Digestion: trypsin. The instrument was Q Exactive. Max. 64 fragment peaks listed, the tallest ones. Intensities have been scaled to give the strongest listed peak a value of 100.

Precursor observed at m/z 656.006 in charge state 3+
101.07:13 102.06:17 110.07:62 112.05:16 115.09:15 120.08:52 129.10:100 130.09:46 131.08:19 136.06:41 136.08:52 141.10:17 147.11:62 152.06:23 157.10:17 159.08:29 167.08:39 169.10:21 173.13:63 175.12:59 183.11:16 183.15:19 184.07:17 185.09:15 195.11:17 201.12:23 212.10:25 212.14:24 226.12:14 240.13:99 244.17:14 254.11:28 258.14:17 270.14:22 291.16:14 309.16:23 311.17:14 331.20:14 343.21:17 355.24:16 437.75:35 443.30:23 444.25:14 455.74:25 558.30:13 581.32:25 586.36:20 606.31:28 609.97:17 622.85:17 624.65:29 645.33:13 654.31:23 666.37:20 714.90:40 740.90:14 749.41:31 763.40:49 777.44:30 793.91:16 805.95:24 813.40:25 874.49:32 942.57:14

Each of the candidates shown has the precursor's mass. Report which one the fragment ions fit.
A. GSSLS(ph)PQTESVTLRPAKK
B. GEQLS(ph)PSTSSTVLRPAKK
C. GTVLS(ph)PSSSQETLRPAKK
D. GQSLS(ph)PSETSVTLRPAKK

C. Matching b and y ions: 2 for A, 2 for B, 8 for C and 2 for D.

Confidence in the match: 0.99
Ions assigned:
m/z 101.07: imm Q
m/z 102.06: imm E
m/z 129.10: y1-H2O
m/z 130.09: y1-NH3
m/z 131.08: a2
m/z 147.11: y1
m/z 159.08: b2
m/z 240.13: b3-H2O
m/z 258.14: b3
m/z 443.30: y4
m/z 622.85: y11(2+)
m/z 666.37: y12(2+)
m/z 714.90: y13(2+)
m/z 749.41: y14-H3PO4(2+)
m/z 805.95: y15-H3PO4(2+)
m/z 942.57: y8